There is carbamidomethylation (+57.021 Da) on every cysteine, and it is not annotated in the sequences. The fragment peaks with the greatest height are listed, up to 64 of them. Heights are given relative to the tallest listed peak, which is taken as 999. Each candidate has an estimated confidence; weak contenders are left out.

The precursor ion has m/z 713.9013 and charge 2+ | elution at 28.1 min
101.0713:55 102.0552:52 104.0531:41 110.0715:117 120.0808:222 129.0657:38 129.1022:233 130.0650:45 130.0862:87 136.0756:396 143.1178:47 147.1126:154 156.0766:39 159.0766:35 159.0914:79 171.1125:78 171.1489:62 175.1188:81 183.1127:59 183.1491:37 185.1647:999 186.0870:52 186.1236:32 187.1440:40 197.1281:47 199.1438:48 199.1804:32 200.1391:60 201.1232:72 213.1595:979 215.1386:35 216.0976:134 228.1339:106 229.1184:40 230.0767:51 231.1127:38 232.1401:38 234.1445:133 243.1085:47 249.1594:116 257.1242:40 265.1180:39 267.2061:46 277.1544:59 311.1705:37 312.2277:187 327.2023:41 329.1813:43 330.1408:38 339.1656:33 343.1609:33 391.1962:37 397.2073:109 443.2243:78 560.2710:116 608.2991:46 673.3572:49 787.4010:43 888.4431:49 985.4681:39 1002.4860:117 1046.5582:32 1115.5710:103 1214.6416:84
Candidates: {"IVVLNTNLYYSK": 0.99}
Monoisotopic mass: 1425.7868 Da
Precursor mass error: +0.9 ppm
Matched intensity: 72%
Bond coverage: 10 of 11
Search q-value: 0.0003
Precursor neutral mass: 1425.788 Da
Order taken from the database: I1-V2
Peak identities: 185.1647 = a(2), 213.1595 = b(2), 136.0756 = immonium Y, 129.1022 = y(1)-H2O, 312.2277 = b(3), 147.1126 = y(1), 216.0976 = int(NT), 234.1445 = y(2), 1002.4860 = y(8), 560.2710 = y(4), 249.1594 = int(LY-CO), 397.2073 = y(3), 228.1339 = int(LN), 1115.5710 = y(9), 130.0862 = y(1)-NH3, 1214.6416 = y(10), 443.2243 = int(LNTN), 171.1489 = int(VV-CO), 200.1391 = int(LN-CO), 277.1544 = int(LY), 888.4431 = y(7), 673.3572 = y(5), 199.1438 = int(VV), 787.4010 = y(6), 329.1813 = int(LNT), 327.2023 = int(VLN), 985.4681 = y(8)-NH3, 330.1408 = int(NTN), 311.1705 = int(LNT-H2O), 391.1962 = int(NLY)

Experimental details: The sample was digested using trypsin. Spectra were recorded on Q Exactive using HCD fragmentation.